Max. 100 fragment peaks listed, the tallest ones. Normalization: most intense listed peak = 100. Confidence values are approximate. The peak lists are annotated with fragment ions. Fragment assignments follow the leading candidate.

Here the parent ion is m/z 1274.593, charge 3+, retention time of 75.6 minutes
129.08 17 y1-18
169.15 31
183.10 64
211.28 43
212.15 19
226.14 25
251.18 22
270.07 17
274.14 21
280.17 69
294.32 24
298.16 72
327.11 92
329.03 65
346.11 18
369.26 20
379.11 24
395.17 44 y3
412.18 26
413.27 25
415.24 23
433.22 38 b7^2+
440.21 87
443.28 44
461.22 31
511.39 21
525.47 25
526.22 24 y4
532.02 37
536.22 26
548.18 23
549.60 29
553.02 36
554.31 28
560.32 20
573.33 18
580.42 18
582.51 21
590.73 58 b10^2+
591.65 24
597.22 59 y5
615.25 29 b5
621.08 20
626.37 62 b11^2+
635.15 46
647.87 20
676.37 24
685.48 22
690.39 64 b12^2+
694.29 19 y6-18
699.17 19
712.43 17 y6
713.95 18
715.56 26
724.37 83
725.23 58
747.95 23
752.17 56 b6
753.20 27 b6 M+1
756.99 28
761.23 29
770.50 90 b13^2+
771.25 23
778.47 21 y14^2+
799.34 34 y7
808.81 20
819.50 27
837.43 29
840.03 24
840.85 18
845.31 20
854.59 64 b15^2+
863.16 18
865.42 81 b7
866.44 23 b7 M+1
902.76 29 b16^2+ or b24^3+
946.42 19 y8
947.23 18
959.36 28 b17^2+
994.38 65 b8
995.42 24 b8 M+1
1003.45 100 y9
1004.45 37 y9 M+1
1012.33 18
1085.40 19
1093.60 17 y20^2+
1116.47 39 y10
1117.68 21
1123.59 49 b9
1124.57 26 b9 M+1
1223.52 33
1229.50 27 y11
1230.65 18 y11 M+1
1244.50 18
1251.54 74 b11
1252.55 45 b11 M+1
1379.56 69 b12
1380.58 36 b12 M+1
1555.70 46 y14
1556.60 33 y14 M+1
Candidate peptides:
- GIFC(cam)HHLEEGAQC(cam)PAPLSYVPNDLLGFSDAMTFK - 99%
Modifications: carbamidomethylation on C4 and carbamidomethylation on C13
Molecular formula: C171H253N43O51S3
Matched intensity: 46%
Protein's organism: Homo sapiens
Order taken from the database: G1-H5, P16-L17, S18-V20, P21-D23, T32-K34

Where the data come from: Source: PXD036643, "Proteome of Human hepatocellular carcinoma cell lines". Species sampled: Homo sapiens. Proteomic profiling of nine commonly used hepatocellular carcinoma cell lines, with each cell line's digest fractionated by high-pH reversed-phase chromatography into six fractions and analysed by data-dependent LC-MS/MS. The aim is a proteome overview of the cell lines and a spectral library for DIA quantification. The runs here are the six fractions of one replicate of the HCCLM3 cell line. Cells lysed in T-PER with sonication, FASP trypsin digestion, high-pH reversed-phase tip fractionation into six fractions; nanoLC C18 80-min gradient on Orbitrap Fusion Lumos, DDA with HCD and ion-trap MS2. The sample: run type: fraction series; strain: HCCLM3; material: cultured cells; health: hepatocellular carcinoma; medium: DMEM with 10% fetal bovine serum; extract: whole-cell lysate tryptic peptides, high-pH reversed-phase fractionated; fraction: 1. The digest was prepared with trypsin. Fragmentation mode: HCD. Fragment m/z values are accurate only to about 0.5.